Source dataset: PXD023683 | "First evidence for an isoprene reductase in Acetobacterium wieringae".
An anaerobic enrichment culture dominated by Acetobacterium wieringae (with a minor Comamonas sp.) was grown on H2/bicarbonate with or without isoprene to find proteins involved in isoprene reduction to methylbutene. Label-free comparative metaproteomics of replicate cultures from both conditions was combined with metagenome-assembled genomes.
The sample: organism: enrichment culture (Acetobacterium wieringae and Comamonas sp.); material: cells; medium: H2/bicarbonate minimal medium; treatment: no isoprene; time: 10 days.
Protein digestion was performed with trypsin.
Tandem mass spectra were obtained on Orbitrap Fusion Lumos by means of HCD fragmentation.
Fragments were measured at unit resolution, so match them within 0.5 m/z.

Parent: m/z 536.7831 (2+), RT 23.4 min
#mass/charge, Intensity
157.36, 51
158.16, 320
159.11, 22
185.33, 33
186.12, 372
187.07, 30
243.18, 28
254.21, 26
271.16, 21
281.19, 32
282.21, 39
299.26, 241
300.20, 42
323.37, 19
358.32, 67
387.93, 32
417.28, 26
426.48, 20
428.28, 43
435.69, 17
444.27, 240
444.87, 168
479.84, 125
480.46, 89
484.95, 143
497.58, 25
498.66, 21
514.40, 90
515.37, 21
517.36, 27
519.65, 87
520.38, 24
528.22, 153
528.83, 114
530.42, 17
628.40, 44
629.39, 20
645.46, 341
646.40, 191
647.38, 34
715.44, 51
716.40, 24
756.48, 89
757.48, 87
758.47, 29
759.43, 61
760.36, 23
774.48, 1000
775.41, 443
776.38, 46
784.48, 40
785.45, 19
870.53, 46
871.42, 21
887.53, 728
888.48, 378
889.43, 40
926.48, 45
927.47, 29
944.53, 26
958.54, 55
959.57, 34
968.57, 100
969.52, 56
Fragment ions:
  358.32 y3 +PNK
  514.40 y4 +R
  645.46 y5 +M
  774.48 y6 +E
  387.93 y6(2+)
  887.53 y7 +I
  444.27 y7(2+)
  958.54 y8 +A
  479.84 y8(2+)
  186.12 b2 +NA
  299.26 b3 +I
  428.28 b4 +E
  715.44 b6 +MR
  926.48 b8 +PN
  243.18 y2-18
  628.40 y5-17
  756.48 y6-18
  870.53 y7-17
  281.19 b3-18
  282.21 b3-17
  158.16 a2
  271.16 a3
  784.48 a7
  515.37 y4 13C
  629.39 y5-17 13C
  646.40 y5 13C
  716.40 b6 13C
  775.41 y6 13C
  871.42 y7-17 13C
  888.48 y7 13C
  927.47 b8 13C
  959.57 y8 13C
Suggested sequence: NAIEMRPNK
Certainty: 99%
Mods: none | Monoisotopic mass: 1071.5495 Da | Order taken from the database: P7-N8